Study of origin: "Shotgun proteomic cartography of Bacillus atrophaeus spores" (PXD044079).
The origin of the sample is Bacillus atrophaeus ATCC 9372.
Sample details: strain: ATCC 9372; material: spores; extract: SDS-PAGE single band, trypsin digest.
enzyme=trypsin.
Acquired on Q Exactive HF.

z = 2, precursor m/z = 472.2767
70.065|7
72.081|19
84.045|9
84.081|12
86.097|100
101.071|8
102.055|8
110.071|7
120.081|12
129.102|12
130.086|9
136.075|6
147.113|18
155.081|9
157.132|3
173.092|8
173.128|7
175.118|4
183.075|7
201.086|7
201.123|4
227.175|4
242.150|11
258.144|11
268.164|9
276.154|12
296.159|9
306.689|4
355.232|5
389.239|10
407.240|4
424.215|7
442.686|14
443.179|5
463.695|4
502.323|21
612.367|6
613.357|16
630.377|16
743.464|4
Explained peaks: 147.113 is y1; 276.154 is y2; 389.239 is y3; 502.323 is y4; 630.377 is y5; 743.464 is y6; 201.086 is b2; 129.102 is y1-H2O; 130.086 is y1-NH3; 258.144 is y2-H2O; 612.367 is y5-H2O; 613.357 is y5-NH3; 306.689 is y5-H2O++; 183.075 is b2-H2O; 296.159 is b3-H2O; 424.215 is b4-H2O; 102.055 is a1; 173.092 is a2; 227.175 is int(LL); 242.150 is int(IQ); 355.232 is int(IQL); 84.045 is immonium E-H2O; 84.081 is immonium K-NH3; 86.097 is immonium L/I; 101.071 is immonium Q
Proposed sequence: EAIQLLEK (confident, 99%)
PTMs: none | Chemical formula: C42H74N10O14 | Monoisotopic mass: 942.5386 Da | Precursor mass error: +0.3 ppm | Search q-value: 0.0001 | Source protein: Cystine ABC transporter (ATP-binding protein) (BATR1942_20470, A0ABM5M484) | Position in protein: 120-127 | Protein's organism: Bacillus atrophaeus | Neutral mass: 942.539 Da | Order taken from the database: E1-A2